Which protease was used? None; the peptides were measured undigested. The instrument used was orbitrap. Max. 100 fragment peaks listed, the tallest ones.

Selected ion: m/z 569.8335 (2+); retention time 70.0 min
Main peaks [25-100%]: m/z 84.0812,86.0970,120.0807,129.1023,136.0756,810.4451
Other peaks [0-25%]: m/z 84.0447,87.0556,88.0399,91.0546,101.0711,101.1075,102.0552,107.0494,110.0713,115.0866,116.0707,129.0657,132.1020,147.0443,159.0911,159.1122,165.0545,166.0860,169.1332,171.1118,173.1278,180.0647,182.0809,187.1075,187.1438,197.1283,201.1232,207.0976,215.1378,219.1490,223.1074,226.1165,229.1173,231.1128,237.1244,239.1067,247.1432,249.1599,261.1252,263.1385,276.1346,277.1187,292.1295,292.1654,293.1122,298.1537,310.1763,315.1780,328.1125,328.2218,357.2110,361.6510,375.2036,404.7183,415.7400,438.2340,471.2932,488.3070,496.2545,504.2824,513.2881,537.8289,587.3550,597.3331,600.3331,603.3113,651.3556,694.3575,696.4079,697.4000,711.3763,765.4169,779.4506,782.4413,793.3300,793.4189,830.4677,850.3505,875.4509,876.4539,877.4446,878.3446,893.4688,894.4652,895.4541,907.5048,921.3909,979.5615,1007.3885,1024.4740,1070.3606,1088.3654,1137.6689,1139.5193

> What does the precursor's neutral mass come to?
1137.652 Da, found by subtracting 1.00728 from the m/z and multiplying the difference by 2.

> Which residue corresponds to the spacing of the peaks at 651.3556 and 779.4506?
It works out to 128.0950, which fits lysine (K) (residue mass 128.0950).

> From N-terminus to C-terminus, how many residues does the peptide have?
It has 9 residues.

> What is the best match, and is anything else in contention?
{"KYM(ox)LVKDIL": "85%"}

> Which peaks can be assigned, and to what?
86.0970: imm L/I
136.0756: imm Y
84.0812: imm K-17
894.4652: b7
651.3556: b5
132.1020: y1
830.4677: y7-17
488.3070: y4
504.2824: b8(2+)
101.1075: a1
357.2110: int. KDI
537.8289: parent-64(2+)
292.1654: b2
88.0399: imm D
415.7400: y7-17(2+)
375.2036: b3-64
587.3550: b5-64
779.4506: b6
877.4446: b7-17

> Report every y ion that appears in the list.
y1 and y4.

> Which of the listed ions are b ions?
b2, b5, b6, b7 and b8.

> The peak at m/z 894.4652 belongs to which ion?
The signal at m/z 894.4652 is annotated b7: the first 7 residues (KYMLVKD), charge 1+.